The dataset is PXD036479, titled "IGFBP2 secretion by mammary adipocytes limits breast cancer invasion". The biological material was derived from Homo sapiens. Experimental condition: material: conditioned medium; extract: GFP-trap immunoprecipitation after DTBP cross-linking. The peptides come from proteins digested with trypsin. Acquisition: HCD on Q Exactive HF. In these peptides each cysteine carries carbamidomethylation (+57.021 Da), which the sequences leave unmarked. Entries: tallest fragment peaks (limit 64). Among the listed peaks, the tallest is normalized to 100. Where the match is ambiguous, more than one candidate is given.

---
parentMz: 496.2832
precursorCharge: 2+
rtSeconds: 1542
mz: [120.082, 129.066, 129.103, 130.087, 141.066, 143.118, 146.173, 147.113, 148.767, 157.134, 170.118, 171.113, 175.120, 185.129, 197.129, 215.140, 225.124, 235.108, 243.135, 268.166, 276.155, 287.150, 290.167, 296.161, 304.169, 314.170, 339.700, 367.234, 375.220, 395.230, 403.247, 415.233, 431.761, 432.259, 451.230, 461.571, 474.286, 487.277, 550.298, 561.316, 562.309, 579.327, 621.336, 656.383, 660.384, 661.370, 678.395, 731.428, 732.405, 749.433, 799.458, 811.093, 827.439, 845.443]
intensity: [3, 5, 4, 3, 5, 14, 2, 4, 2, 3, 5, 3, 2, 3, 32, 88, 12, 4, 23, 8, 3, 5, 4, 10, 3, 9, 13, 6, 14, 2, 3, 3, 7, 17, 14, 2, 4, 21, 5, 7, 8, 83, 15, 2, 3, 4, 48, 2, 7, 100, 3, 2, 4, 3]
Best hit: ELAVFREK - high
Modified residues: none
Elemental formula: C45H74N12O13
Theoretical neutral mass: 990.5498 Da
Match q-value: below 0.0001
Organism: Homo sapiens
Residues the ladder does not order: none
Assigned peaks:
| m/z | ion |
|---|---|
| 120.082 | immonium F |
| 129.103 | y1-H2O |
| 130.087 | y1-NH3 |
| 143.118 | int(AV-CO) |
| 147.113 | y1 |
| 157.134 | int(LA-CO) |
| 171.113 | int(AV) |
| 185.129 | int(LA) |
| 215.140 | a2 |
| 225.124 | b2-H2O |
| 243.135 | b2 |
| 276.155 | y2 |
| 290.167 | y4++ |
| 296.161 | b3-H2O |
| 314.170 | b3 |
| 339.700 | y5++ |
| 375.220 | y6++ |
| 395.230 | b4-H2O |
| 403.247 | int(VFR) |
| 415.233 | y3-NH3 |
| 431.761 | y7++ |
| 432.259 | y3 |
| 474.286 | int(AVFR) |
| 487.277 | p-H2O++ |
| 561.316 | y4-H2O |
| 579.327 | y4 |
| 660.384 | y5-H2O |
| 661.370 | y5-NH3 |
| 678.395 | y5 |
| 731.428 | y6-H2O |
| 732.405 | y6-NH3 |
| 749.433 | y6 |
| 827.439 | b7-H2O |